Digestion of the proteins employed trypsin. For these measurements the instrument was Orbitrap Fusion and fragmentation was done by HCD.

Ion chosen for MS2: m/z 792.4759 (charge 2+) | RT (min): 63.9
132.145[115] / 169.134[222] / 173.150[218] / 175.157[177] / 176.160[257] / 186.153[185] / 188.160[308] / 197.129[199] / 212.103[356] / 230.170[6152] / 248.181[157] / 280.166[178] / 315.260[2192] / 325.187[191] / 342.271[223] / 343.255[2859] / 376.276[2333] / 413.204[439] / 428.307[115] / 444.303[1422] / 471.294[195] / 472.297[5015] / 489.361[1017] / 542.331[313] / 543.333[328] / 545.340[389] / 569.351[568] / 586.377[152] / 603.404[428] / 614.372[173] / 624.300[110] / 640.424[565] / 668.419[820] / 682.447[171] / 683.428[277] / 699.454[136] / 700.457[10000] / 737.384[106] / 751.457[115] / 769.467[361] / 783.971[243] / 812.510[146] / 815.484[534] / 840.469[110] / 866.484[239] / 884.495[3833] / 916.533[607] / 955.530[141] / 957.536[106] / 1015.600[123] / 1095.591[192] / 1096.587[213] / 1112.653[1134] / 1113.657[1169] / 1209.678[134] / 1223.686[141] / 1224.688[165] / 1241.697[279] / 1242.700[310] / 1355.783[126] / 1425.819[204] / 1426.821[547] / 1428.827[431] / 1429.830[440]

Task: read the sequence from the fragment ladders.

The precursor's neutral mass is 1582.937 Da, given m/z 792.4759 and charge 2+.

y series, C-terminal end first, starting from the mass of water plus a proton (19.018):
y1 376.276: +357.258 = K(+229.16)
y2 489.361: +113.085 = L/I
y3 603.404: +114.043 = N
y4 700.457: +97.053 = P
y5 815.484: +115.027 = D
y6 916.533: +101.049 = T
y7 1015.600: +99.067 = V
y8 1112.653: +97.053 = P
y9 1241.697: +129.044 = E
MH+ minus the last y ion: 342.25 = L/I with the terminal +229.16

Reading from the N-terminal end, the b series starts at a proton (1.007):
b1 343.255: +342.248 = L/I with the terminal +229.16
b2 472.297: +129.042 = E
b3 569.351: +97.054 = P
b4 668.419: +99.068 = V
b5 769.467: +101.048 = T
b6 884.495: +115.028 = D
b8 1095.591: +211.096 = a gap consistent with N + P
From: last b ion; to: whole peptide (MH+ - H2O); difference: 470.34 = a gap consistent with K(+229.16) + L/I

The peptide matched here is [TMT6plex]-IEPVTDPNLK[TMT6plex]; its mass is calculated as 1582.934 Da. The steps do not tell L from I, so the letters chosen there are not shown by the ladders.

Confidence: almost certain, 99%
Annotation: y1 +K[TMT6plex] at 376.28, y2 +L at 489.36, y3 +N at 603.40, y4 +P at 700.46, y5 +D at 815.48, y6 +T at 916.53, y7 +V at 1015.60, y8 +P at 1112.65, y9 +E at 1241.70, b1 +[TMT6plex]-I at 343.26, b2 +E at 472.30, b3 +P at 569.35, b4 +V at 668.42, b5 +T at 769.47, b6 +D at 884.50, b8 +PN at 1095.59, y3-NH3 at 586.38, y4-H2O at 682.45, y4-NH3 at 683.43, y9-H2O at 1223.69, b5-H2O at 751.46, b6-H2O at 866.48, a1 at 315.26, a2 at 444.30, a4 at 640.42, int. PV-CO at 169.13, int. PV at 197.13, int. PN at 212.10, int. PNL at 325.19, int. PVTD at 413.20, int. PVTDPN at 624.30, intact tag at 230.17, b8 isotope at 1096.59, y8 isotope at 1113.66, y9-H2O isotope at 1224.69, y9 isotope at 1242.70